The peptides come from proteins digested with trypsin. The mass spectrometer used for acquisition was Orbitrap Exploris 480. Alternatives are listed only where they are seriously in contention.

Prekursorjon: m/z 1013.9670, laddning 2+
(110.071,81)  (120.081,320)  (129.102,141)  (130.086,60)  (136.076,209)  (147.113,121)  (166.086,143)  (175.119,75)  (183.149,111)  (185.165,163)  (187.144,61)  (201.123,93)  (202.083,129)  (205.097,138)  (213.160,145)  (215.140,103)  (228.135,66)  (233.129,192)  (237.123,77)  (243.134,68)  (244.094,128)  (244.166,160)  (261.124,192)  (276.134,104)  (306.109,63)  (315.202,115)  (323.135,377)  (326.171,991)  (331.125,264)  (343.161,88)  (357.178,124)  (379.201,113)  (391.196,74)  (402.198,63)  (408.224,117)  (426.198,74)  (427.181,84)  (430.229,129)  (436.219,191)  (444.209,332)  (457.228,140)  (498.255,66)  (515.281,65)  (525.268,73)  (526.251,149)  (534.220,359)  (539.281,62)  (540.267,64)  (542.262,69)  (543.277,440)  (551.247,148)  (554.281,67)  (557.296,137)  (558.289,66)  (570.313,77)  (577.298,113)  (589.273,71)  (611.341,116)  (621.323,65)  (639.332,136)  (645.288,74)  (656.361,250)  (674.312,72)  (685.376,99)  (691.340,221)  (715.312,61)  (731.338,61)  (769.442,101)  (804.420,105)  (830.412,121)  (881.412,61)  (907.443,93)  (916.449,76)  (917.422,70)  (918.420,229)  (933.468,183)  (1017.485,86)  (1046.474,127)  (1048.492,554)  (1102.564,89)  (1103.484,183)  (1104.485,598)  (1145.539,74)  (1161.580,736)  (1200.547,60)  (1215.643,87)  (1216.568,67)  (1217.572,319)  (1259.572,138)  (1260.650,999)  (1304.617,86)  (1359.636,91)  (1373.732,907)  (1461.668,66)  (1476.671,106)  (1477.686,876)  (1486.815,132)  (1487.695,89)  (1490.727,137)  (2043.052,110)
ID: (-17.03)-QNPLDPYIGENNFYTMK (confidence 99%)
Modifications: cyclisation to pyroglutamate on the N-terminus; Formula: C92H131N21O29S; Error: +2.6 ppm; Share of listed intensity explained: 17%; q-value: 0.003; Residues whose order the peaks leave open: Q1-P3, P6-Y7, G9-E10, N11-F13, T15-M16
Peak assignments:
b3: 323.135
b5-NH3: 534.220
imm F: 120.081
imm Y: 136.076
y2-NH3: 261.124
b4: 436.219
y9: 1103.484
b5: 551.247
y1-H2O: 129.102
y1: 147.113
a4: 408.224
y3: 379.201
y12: 1476.671
y7: 917.422
y4: 542.262
y10: 1216.568
b3-NH3: 306.109
y1-NH3: 130.086